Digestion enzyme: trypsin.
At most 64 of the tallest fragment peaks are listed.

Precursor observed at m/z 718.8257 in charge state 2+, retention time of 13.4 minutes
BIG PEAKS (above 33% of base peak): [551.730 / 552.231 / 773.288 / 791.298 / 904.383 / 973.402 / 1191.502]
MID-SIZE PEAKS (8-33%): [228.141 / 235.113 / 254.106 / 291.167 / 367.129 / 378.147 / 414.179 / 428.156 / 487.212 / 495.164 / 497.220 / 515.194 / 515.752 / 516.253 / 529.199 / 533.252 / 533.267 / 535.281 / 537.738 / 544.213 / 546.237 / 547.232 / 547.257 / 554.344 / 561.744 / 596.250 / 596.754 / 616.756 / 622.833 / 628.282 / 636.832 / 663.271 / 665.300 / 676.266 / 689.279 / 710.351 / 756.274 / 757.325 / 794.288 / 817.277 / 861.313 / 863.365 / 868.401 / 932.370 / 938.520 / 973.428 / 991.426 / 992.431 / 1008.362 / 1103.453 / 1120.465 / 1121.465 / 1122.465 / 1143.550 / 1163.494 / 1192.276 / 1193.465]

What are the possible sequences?
EFHDFDLSEALN, very strong, 99%

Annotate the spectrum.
[(533.252, "y5"), (414.179, "b3"), (529.199, "b4"), (676.266, "b5"), (791.298, "b6"), (904.383, "b7"), (991.426, "b8"), (1120.465, "b9"), (1191.502, "b10"), (596.250, "b10^2+"), (773.288, "b6-H2O"), (973.402, "b8-H2O"), (487.212, "b8-H2O^2+"), (551.730, "b9-H2O^2+"), (1163.494, "a10"), (547.232, "FHDF internal"), (552.231, "b9-H2O^2+ M+1"), (596.754, "b10^2+ M+1"), (992.431, "b8 M+1"), (1121.465, "b9 M+1"), (1122.465, "b9 M+2")]

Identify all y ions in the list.
y5.

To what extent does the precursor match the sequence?
Theoretical m/z = 718.8201, thus error = +7.8 ppm.

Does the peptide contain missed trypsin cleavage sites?
None.

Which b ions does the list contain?
b3, b4, b5, b6, b7, b8, b9 and b10.